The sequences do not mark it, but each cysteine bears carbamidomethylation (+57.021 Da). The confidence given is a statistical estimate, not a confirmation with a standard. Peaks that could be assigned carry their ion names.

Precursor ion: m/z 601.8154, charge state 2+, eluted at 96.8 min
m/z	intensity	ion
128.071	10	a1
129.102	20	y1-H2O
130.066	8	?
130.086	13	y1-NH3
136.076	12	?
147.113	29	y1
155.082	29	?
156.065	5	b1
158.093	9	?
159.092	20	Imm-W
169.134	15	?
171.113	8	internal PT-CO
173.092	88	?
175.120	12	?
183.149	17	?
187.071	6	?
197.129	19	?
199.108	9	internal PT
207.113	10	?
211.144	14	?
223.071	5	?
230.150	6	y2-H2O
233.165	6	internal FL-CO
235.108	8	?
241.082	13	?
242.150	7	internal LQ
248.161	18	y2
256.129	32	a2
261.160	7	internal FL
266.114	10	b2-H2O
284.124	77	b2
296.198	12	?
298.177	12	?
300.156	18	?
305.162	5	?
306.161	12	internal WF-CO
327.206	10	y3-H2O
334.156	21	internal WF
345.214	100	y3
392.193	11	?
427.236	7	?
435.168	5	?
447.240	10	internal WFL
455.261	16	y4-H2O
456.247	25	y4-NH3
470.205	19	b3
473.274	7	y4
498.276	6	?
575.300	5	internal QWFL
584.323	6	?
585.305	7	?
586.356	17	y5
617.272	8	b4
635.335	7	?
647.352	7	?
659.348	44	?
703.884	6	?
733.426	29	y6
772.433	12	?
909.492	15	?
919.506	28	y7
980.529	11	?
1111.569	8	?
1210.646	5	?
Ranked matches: {"(+26)-EQWFLQPTK": "strong, 90%"}
Modified residues: an acetaldehyde adduct on the N-terminus
Precursor mass error: +2.6 ppm
Share of listed intensity explained: 56%
Order not shown by the fragments: none

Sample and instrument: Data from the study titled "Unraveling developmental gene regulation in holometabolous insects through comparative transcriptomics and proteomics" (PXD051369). The sample analysed here came from Bombyx mori. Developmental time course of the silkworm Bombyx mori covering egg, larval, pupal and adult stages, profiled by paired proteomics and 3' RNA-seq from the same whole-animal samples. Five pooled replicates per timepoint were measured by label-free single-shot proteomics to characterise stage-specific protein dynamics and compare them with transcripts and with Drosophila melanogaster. The sample: material: whole animal; time: egg, freshly laid (white); stage: egg. Enzyme used for proteolysis: trypsin. The instrument was Orbitrap Exploris 480, and the fragmentation method was HCD.